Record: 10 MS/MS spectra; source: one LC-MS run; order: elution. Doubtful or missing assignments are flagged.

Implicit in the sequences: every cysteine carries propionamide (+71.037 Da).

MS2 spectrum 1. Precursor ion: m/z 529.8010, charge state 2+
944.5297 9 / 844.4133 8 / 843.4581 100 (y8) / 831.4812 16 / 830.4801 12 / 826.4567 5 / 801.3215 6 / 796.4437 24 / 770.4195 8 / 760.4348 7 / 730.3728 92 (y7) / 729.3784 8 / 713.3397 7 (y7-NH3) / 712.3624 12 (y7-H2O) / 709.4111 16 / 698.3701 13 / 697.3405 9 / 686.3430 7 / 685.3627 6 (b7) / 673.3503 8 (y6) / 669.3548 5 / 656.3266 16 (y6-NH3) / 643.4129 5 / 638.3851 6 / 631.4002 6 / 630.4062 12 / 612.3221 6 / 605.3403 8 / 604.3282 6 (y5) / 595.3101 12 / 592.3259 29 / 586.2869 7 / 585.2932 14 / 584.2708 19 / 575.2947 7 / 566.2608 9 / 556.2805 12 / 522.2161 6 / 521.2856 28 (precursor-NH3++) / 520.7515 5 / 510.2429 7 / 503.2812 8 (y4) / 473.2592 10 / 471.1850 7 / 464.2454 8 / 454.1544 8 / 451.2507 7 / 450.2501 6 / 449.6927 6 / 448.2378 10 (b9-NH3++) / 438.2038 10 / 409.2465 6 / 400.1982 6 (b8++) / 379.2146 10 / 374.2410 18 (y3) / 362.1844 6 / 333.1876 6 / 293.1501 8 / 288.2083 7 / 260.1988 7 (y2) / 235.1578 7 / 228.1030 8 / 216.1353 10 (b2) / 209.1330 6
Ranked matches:
- SKIGS(-h2o)TENLK, probability 0.70
- SKIGST(-h2o)ENLK, probability 0.15

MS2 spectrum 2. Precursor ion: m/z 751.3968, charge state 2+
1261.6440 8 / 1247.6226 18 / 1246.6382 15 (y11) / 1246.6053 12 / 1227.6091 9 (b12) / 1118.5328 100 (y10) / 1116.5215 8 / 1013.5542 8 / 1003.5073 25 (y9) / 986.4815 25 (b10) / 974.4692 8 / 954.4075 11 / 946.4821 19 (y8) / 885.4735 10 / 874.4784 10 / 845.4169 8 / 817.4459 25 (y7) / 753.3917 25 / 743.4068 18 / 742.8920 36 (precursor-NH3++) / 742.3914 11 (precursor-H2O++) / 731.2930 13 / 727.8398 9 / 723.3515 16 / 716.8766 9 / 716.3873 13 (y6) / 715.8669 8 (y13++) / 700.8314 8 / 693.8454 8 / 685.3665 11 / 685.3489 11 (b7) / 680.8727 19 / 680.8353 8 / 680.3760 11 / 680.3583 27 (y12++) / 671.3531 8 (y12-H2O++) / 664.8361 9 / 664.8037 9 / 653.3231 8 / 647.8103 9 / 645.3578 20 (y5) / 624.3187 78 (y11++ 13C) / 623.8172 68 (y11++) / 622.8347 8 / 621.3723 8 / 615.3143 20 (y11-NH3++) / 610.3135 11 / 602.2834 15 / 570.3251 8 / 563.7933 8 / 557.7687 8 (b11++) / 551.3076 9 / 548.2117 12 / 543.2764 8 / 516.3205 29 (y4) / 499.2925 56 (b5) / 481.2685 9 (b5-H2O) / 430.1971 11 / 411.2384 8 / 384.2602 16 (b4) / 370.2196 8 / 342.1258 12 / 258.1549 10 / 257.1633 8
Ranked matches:
- AALKN(deam)GETAEQLQK, probability 0.99
Mods: deamidation on N5; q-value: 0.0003; Order taken from the database: Q13-K14

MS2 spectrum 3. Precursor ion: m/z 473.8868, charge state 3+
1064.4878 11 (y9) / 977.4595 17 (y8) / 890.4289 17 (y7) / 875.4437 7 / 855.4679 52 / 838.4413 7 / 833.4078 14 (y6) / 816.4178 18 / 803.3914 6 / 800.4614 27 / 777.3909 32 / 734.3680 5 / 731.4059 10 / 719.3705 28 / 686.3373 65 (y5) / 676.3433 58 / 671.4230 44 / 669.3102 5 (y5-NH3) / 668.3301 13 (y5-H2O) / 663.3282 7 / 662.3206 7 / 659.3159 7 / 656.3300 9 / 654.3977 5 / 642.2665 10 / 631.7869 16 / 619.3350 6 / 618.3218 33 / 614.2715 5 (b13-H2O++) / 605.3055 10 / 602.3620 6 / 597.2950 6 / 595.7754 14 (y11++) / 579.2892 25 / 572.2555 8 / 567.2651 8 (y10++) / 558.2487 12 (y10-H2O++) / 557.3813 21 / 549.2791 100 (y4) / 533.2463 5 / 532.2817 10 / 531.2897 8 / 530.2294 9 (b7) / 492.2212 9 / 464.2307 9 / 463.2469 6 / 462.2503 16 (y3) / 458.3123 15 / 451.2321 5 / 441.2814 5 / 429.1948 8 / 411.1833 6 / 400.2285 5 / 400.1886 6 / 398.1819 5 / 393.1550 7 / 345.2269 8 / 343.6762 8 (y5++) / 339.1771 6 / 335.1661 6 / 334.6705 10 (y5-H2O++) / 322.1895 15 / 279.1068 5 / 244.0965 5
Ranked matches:
- SAAGS(-h2o)SSGFHSWTR, probability 0.70
- SAAGSS(-h2o)SGFHSWTR, probability 0.20

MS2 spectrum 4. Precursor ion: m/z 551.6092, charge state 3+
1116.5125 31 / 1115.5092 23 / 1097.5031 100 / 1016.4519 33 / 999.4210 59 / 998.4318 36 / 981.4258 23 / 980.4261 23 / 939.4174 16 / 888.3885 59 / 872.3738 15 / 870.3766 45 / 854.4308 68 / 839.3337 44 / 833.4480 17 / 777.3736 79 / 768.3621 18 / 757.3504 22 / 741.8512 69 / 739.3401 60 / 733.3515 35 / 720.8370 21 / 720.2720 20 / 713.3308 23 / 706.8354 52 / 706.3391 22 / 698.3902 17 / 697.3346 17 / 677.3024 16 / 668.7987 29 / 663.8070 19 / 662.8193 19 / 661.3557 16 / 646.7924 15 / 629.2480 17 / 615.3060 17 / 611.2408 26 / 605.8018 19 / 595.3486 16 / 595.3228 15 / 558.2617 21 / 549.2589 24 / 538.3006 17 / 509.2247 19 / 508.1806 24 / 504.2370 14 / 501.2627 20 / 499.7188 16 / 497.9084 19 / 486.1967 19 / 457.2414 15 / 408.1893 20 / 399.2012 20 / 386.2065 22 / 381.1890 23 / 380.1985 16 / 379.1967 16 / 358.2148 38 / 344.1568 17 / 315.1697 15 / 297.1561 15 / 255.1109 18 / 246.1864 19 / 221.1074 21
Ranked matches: not identified

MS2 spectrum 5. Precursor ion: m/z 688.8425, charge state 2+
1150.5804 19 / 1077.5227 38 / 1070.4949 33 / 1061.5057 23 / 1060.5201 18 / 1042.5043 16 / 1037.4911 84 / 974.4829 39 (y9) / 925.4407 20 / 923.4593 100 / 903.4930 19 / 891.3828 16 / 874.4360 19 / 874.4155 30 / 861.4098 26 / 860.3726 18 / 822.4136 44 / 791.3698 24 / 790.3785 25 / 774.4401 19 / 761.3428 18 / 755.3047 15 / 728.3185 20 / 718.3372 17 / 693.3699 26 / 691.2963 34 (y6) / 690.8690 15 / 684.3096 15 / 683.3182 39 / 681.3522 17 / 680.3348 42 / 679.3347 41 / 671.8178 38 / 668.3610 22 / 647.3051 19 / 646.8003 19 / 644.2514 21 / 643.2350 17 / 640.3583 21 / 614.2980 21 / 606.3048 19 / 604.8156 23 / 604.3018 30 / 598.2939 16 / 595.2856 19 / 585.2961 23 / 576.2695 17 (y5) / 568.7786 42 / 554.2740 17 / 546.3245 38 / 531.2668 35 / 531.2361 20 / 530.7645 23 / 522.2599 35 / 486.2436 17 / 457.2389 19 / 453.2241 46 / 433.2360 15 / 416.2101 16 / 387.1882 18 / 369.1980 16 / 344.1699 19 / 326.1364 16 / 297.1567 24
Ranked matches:
- GACVLAVDENASR as its M+1 isotope, probability 0.85
Mods: only the fixed ones; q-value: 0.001; Order taken from the database: G1-V4, L5-V7, E9-R13

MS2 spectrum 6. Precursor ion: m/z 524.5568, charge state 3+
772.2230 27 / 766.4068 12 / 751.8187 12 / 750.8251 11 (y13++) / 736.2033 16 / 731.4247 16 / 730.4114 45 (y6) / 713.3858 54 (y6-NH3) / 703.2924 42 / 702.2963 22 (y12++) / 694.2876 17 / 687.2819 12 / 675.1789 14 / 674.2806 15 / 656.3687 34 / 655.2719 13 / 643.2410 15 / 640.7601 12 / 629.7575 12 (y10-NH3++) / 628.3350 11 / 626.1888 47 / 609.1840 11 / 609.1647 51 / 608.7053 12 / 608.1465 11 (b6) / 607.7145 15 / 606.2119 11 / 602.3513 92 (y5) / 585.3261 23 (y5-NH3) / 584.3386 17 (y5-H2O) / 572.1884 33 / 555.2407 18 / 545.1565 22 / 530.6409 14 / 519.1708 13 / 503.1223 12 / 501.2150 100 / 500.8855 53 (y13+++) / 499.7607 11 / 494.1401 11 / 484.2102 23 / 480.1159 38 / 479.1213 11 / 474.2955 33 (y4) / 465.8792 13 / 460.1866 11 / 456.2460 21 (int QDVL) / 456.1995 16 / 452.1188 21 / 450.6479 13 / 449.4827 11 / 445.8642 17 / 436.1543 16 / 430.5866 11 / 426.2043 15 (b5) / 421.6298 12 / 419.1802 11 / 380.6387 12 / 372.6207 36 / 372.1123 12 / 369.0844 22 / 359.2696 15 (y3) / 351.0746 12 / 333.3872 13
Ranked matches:
- APGAEEYAQQDVLK and an iron(III) ion in place of three protons (+52.911 Da), position not fixed by the fragments, probability 0.90

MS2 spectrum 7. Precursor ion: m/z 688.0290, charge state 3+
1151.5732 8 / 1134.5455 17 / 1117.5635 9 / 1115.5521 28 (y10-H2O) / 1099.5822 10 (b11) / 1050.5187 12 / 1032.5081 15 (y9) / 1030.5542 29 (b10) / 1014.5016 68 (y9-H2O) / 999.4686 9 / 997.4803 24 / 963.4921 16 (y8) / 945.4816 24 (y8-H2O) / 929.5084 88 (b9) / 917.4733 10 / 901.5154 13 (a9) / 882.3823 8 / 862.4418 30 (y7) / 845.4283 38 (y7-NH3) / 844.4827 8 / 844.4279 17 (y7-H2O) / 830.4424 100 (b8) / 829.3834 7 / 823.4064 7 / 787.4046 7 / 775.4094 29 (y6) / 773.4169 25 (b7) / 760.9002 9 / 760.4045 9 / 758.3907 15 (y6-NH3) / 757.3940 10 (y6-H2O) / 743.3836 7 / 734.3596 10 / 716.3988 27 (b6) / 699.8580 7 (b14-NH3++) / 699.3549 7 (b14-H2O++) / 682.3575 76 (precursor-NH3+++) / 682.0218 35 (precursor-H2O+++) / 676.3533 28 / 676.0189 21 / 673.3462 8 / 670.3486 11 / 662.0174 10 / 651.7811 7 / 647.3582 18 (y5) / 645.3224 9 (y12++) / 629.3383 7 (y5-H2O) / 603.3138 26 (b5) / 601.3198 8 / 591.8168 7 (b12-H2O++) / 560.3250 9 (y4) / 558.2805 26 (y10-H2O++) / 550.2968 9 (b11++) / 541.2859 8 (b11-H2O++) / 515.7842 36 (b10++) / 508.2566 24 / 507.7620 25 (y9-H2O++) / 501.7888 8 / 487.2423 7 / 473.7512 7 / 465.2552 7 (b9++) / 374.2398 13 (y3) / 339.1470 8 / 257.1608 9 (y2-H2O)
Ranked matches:
- KPTEFIGGVTS(-h2o)TSQSWVQK, probability 0.80
- KPTEFIGGVTST(-h2o)SQSWVQK, probability 0.05

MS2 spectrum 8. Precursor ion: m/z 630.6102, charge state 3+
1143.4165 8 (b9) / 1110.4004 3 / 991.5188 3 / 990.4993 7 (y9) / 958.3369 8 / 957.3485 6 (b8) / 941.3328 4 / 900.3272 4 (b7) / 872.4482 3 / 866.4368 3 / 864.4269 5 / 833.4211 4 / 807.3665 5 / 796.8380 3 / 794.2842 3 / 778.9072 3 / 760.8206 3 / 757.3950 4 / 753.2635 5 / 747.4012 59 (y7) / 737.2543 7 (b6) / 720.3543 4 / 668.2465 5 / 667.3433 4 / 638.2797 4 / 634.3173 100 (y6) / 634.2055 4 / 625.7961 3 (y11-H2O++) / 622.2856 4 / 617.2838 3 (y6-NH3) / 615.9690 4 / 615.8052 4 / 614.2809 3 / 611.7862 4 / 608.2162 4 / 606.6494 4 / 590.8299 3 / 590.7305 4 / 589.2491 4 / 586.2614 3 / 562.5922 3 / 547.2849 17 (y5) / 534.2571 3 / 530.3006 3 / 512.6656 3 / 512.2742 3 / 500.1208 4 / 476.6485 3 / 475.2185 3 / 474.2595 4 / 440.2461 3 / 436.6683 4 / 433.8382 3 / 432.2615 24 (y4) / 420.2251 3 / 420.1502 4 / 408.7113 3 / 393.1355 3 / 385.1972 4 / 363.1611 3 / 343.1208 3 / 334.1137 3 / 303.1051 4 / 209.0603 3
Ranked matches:
- GFDQCDYGWLSDASVR, probability 0.90
Mods: only the fixed ones; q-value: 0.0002; Order taken from the database: G1-D6, A13-R16

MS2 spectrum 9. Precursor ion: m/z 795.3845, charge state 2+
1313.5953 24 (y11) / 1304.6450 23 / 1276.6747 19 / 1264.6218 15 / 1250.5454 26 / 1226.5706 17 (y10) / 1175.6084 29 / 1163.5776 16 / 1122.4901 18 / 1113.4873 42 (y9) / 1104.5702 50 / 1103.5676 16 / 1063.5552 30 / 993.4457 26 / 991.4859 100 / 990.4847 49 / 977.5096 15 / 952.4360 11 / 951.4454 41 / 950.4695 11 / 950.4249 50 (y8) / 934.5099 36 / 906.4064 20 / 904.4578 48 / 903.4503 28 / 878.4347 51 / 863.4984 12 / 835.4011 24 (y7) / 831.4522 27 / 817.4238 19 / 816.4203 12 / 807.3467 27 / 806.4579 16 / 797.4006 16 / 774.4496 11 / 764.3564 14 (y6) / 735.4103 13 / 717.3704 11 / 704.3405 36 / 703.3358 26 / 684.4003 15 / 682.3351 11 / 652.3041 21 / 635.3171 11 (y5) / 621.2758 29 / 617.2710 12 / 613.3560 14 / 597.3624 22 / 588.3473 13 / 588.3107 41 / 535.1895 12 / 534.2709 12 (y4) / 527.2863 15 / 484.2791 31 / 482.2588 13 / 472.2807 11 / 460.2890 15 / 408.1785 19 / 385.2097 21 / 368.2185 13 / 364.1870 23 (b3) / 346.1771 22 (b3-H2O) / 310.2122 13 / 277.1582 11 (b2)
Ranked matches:
- LYSLYDAETLMDR, probability 0.99
Mods: none; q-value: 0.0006; Order taken from the database: L1-Y2, L10-R13

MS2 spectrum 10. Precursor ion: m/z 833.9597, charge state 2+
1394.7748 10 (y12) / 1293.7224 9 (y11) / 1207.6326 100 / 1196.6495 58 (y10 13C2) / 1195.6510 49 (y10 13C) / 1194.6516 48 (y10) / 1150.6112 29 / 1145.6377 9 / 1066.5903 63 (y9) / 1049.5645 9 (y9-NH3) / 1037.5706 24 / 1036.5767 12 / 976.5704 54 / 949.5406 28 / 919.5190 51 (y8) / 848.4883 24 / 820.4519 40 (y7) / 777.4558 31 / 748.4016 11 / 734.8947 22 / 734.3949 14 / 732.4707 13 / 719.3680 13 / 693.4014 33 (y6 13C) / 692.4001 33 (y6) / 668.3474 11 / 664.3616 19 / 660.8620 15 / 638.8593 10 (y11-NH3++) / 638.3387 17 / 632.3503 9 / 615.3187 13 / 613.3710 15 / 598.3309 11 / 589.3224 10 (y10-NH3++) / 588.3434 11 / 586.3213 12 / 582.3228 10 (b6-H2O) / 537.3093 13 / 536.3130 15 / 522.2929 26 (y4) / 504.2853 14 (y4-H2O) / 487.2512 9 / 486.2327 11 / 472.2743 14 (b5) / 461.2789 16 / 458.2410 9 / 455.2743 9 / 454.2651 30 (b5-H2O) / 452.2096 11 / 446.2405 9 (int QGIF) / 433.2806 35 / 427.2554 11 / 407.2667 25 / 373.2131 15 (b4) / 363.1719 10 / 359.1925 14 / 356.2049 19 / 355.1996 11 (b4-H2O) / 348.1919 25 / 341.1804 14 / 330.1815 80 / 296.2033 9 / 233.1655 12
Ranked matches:
- SALTVQFVQGIFVEK as its M+1 isotope, probability 0.85
Mods: none; Order taken from the database: S1-L3, G10-I11, F12-K15

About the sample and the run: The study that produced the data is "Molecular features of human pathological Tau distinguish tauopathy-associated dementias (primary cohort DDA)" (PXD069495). Sample source (organism): Homo sapiens. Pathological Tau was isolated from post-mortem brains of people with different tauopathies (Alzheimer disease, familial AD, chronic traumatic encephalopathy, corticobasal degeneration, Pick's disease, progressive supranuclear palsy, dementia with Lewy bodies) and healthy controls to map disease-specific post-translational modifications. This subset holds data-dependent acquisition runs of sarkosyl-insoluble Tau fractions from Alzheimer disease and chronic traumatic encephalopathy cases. The proteins had been digested by trypsin. Spectrometer: timsTOF Pro.